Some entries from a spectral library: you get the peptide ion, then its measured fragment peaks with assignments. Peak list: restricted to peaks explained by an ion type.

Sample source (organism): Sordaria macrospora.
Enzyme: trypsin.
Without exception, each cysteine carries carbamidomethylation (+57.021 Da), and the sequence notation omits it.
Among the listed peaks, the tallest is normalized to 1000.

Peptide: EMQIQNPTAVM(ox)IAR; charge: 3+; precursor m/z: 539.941
ion 175.119: 378 (y1)
ion 233.094: 309 (a2)
ion 243.079: 334 (b2-H2O)
ion 359.238: 242 (y3)
ion 371.138: 1000 (b3-H2O)
ion 389.145: 280 (b3)
ion 442.274: 271 (y4-CH4SO)
ion 506.275: 444 (y4)
ion 605.342: 404 (y5)
ion 612.381: 844 (y6-CH4SO)
ion 676.380: 931 (y6)
ion 713.433: 221 (y7-CH4SO)
ion 777.432: 233 (y7)
ion 810.482: 460 (y8-CH4SO)
ion 856.468: 358 (y8-H2O)
ion 874.477: 797 (y8)
Estimated confidence: 99%

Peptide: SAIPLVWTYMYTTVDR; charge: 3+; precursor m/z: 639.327
ion 157.133: 182 (internal AI-CO)
ion 159.076: 234 (b2)
ion 159.092: 265 (immonium W)
ion 175.119: 541 (y1)
ion 183.149: 460 (internal IP-CO)
ion 185.128: 214 (internal AI)
ion 211.143: 743 (internal IP)
ion 237.122: 107 (y4-NH3++)
ion 272.160: 80 (b3)
ion 310.212: 430 (internal PLV)
ion 389.213: 117 (y3)
ion 490.262: 377 (y4)
ion 591.309: 770 (y5)
ion 754.376: 1000 (y6)
ion 885.416: 670 (y7)
ion 1048.480: 464 (y8)
ion 1149.523: 514 (y9)
ion 1335.621: 521 (y10)
ion 1416.675: 93 (y11-H2O)
ion 1434.667: 256 (y11)
Estimated confidence: 99%

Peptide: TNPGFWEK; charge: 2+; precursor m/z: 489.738
ion 70.066: 212 (immonium P)
ion 74.061: 475 (a1)
ion 84.045: 62 (immonium E-H2O)
ion 84.081: 58 (immonium K-NH3)
ion 87.055: 67 (immonium N)
ion 120.081: 103 (immonium F)
ion 129.102: 107 (y1-H2O)
ion 130.085: 78 (y1-NH3)
ion 147.113: 166 (y1)
ion 155.081: 95 (internal PG)
ion 159.091: 130 (immonium W)
ion 188.103: 125 (a2)
ion 198.087: 72 (b2-H2O)
ion 199.071: 176 (b2-NH3)
ion 216.098: 526 (b2)
ion 276.155: 66 (y2)
ion 302.149: 188 (internal PGF)
ion 316.129: 53 (internal WE)
ion 382.192: 212 (y6++)
ion 462.235: 173 (y3)
ion 609.302: 110 (y4)
ion 617.267: 165 (internal PGFWE)
ion 666.323: 256 (y5)
ion 763.375: 1000 (y6)
Estimated confidence: 99%

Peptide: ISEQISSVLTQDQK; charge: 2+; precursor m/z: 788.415
ion 147.112: 38 (y1)
ion 173.128: 50 (a2)
ion 183.113: 53 (b2-H2O)
ion 187.143: 55 (internal LT-CO)
ion 201.123: 90 (b2)
ion 215.139: 65 (internal LT)
ion 217.081: 61 (internal SE)
ion 240.098: 86 (internal EQ-H2O)
ion 258.109: 125 (internal EQ)
ion 258.145: 63 (y2-NH3)
ion 275.171: 96 (y2)
ion 312.155: 119 (b3-H2O)
ion 330.165: 39 (b3)
ion 345.140: 248 (internal SEQ)
ion 390.198: 105 (y3)
ion 430.229: 45 (a4)
ion 440.215: 75 (b4-H2O)
ion 458.224: 289 (b4)
ion 501.231: 43 (y4-NH3)
ion 518.257: 105 (y4)
ion 543.314: 51 (a5)
ion 571.307: 55 (b5)
ion 619.304: 310 (y5)
ion 732.389: 347 (y6)
ion 831.451: 169 (y7)
ion 918.488: 284 (y8)
ion 987.512: 56 (y9-H2O)
ion 1005.521: 1000 (y9)
ion 1118.604: 348 (y10)
ion 1229.637: 65 (y11-NH3)
ion 1246.662: 73 (y11)
ion 1375.701: 38 (y12)
ion 1462.746: 44 (y13)
Estimated confidence: 99%

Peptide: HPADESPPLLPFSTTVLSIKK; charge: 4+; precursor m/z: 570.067
ion 183.149: 285 (internal PL-CO)
ion 201.124: 53 (internal TV)
ion 211.143: 659 (internal PL)
ion 217.133: 318 (internal PF-CO)
ion 235.119: 405 (b2)
ion 245.129: 130 (internal PF)
ion 275.206: 155 (y2)
ion 288.144: 128 (b3-H2O)
ion 308.197: 53 (internal PPL)
ion 324.227: 208 (internal PLL)
ion 332.159: 42 (internal PFS)
ion 358.649: 43 (b7-H2O++)
ion 421.179: 51 (b4)
ion 421.280: 127 (internal PPLL)
ion 475.322: 230 (y4)
ion 532.214: 102 (b5-H2O)
ion 550.229: 225 (b5)
ion 588.408: 288 (y5)
ion 609.259: 59 (a6)
ion 619.246: 1000 (b6-H2O)
ion 637.256: 861 (b6)
ion 687.477: 66 (y6)
ion 788.523: 141 (y7)
ion 889.558: 67 (y8)
ion 944.439: 282 (b9)
ion 976.596: 603 (y9)
ion 1123.656: 199 (y10)
ion 1220.718: 836 (y11)
Estimated confidence: 99%